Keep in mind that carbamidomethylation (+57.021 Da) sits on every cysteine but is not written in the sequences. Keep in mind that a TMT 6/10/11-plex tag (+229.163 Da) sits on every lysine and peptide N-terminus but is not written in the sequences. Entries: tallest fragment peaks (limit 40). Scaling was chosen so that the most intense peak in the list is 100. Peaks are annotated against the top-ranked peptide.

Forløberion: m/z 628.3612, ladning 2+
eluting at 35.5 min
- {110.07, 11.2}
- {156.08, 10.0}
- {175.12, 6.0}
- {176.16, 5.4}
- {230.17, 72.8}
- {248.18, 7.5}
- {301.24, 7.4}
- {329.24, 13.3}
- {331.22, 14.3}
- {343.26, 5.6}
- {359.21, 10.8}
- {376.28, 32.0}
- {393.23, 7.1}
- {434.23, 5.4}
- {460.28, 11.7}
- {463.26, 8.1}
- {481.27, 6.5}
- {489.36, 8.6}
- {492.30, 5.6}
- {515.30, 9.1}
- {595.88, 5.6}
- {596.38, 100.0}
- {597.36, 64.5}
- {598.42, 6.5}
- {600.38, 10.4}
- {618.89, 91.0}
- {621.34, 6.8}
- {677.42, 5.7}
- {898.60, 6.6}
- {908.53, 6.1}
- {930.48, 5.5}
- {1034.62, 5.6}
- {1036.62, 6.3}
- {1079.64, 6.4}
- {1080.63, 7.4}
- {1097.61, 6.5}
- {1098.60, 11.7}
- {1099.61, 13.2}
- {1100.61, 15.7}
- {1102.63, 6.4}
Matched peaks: [(230.17, "whole tag"), (376.28, "y1"), (515.30, "b3")]
Call: GDLMAYK (prob. 0.90)
PTMs: only the fixed ones
Intensity explained: 18%
Observed mass: 1254.708 Da
Residues the ladder does not order: G1-L3, M4-Y6

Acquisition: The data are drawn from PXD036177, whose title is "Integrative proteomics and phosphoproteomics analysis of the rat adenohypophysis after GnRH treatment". The biological source of the sample is Rattus norvegicus. The sample: material: adenohypophysis; multiplexed conditions: negative control and GnRH (gonadorelin) treated. The protease here was trypsin. Instrument and fragmentation method: Q Exactive HF, HCD.